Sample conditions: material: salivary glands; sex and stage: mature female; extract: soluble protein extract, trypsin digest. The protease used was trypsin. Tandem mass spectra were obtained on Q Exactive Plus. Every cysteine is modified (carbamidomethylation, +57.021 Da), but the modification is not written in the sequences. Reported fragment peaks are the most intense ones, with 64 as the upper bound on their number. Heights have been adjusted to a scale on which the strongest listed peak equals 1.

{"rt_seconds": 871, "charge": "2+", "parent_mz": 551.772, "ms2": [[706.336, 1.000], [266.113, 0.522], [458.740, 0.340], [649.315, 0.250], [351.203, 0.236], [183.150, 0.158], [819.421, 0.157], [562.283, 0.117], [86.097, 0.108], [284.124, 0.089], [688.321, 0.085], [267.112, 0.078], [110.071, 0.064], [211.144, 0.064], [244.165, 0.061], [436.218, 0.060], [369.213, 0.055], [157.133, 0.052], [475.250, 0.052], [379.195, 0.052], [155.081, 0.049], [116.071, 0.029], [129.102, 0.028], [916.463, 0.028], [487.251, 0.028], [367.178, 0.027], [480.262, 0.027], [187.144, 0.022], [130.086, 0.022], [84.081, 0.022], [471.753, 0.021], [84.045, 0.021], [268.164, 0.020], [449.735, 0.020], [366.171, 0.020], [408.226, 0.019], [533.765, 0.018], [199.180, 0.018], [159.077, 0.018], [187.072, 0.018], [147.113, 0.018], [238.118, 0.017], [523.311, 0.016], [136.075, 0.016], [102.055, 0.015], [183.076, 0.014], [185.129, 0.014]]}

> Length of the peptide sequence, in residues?
12 amino acid residues.

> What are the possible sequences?
EGPLGSSSSGPK [99%]

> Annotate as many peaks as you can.
84.045	imm. E-H2O
84.081	imm. K-NH3
86.097	imm. L/I
102.055	a1+
129.102	y1-H2O+
130.086	y1-NH3+
147.113	y1+
155.081	internal GP
159.077	a2+
183.150	internal PL-CO
187.072	b2+
211.144	internal PL
244.165	y2+
266.113	b3-H2O+
268.164	internal GPL
284.124	b3+
379.195	b4-H2O+
436.218	b5-H2O+
449.735	y10-H2O++
458.740	y10++
475.250	y5+
487.251	y11++
562.283	y6+
649.315	y7+
688.321	y8-H2O+
706.336	y8+
819.421	y9+

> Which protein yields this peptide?
histidine--tRNA ligase (NEZAVI_LOCUS2281, A0A9P0GXA2), residues 287 to 298.

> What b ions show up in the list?
b2 and b3.

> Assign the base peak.
m/z 706.336 corresponds to y8+, i.e. the last 8 residues (GSSSSGPK), charge 1+.

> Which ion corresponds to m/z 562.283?
The ion y6+ gives the peak at m/z 562.283; it corresponds to the last 6 residues (SSSGPK), charge 1+.